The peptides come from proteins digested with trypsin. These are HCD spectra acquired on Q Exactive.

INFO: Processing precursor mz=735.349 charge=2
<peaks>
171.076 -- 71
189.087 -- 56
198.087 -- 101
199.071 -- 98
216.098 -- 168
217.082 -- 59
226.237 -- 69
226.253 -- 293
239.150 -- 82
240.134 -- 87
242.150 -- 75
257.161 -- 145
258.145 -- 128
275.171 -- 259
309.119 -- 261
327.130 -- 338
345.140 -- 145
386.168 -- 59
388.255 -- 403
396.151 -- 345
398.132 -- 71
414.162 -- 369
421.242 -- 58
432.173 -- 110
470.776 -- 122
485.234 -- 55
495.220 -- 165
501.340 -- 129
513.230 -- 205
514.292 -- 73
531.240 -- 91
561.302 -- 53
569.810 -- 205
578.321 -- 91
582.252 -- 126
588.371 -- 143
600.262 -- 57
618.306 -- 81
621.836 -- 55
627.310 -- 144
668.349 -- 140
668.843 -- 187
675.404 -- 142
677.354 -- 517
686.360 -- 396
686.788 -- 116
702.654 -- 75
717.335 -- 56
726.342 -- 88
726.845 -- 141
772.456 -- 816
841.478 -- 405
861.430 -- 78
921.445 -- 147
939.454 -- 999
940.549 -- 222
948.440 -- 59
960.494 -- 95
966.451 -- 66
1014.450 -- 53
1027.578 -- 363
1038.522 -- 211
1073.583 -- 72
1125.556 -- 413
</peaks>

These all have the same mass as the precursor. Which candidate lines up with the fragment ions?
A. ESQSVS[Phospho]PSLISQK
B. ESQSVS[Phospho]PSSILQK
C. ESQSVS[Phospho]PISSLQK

Chosen: B (ESQSVS[Phospho]PSSILQK).

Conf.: 0.99
Annotation: [(939.45, "y8+"), (772.46, "y7+"), (1125.56, "y10+"), (841.48, "y8-H3PO4+"), (388.26, "y3+"), (686.36, "parent-H3PO4++"), (414.16, "b4-H2O+"), (1027.58, "y10-H3PO4+"), (327.13, "b3-H2O+"), (275.17, "y2+"), (940.55, "y9-H3PO4+"), (1038.52, "y9+"), (513.23, "b5-H2O+"), (216.10, "SQ internal"), (921.45, "y8-H2O+"), (345.14, "b3+"), (257.16, "y2-H2O+"), (627.31, "y11++"), (588.37, "y5+"), (675.40, "y6+"), (726.85, "parent-H2O++ iso1"), (501.34, "y4+"), (258.15, "y2-NH3+"), (470.78, "y9-H3PO4++"), (432.17, "b4+"), (198.09, "SQ-H2O internal"), (199.07, "b2-H2O+"), (531.24, "b5+"), (578.32, "y11-H3PO4++"), (726.34, "parent-H2O++"), (618.31, "y11-H2O++"), (242.15, "LQ internal"), (514.29, "y10-H3PO4++"), (217.08, "b2+"), (421.24, "y8-H3PO4++"), (600.26, "b6-H3PO4+"), (189.09, "a2+"), (621.84, "y12-H3PO4++")]